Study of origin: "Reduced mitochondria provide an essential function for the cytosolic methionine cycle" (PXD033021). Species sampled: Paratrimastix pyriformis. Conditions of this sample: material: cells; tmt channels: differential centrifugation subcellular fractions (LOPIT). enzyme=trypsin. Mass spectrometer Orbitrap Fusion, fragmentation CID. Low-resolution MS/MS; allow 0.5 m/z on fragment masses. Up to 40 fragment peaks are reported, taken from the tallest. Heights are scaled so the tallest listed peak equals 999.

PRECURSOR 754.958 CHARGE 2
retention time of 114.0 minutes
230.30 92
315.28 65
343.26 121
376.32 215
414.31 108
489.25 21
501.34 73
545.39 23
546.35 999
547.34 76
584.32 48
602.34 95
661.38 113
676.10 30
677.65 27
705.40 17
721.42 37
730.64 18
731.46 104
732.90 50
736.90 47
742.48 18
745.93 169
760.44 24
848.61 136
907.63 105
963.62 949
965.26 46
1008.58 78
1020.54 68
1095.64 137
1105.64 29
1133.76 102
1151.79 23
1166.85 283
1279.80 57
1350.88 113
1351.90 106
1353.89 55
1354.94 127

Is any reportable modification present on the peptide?
Yes, the peptide is modified: a TMT 6/10/11-plex tag on the N-terminus and a TMT 6/10/11-plex tag on K10.

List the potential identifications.
[TMT6plex]-IASTFVDGIK[TMT6plex] 99%

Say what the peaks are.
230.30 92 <?>
315.28 65 <a1>
343.26 121 <b1>
376.32 215 <y1>
414.31 108 <b2>
489.25 21 <y2>
501.34 73 <b3>
545.39 23 <?>
546.35 999 <y3>
547.34 76 <y3 13C>
584.32 48 <?>
602.34 95 <b4>
661.38 113 <y4>
676.10 30 <?>
677.65 27 <?>
705.40 17 <?>
721.42 37 <a5>
730.64 18 <?>
731.46 104 <b5-H2O>
732.90 50 <?>
736.90 47 <?>
742.48 18 <y5-H2O>
745.93 169 <precursor-H2O^2>
760.44 24 <y5>
848.61 136 <b6>
907.63 105 <y6>
963.62 949 <b7>
965.26 46 <?>
1008.58 78 <y7>
1020.54 68 <b8>
1095.64 137 <y8>
1105.64 29 <a9>
1133.76 102 <b9>
1151.79 23 <?>
1166.85 283 <y9>
1279.80 57 <?>
1350.88 113 <?>
1351.90 106 <?>
1353.89 55 <?>
1354.94 127 <?>

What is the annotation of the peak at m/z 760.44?
The signal at m/z 760.44 is annotated y5: the last 5 residues (VDGIK), charge 1+.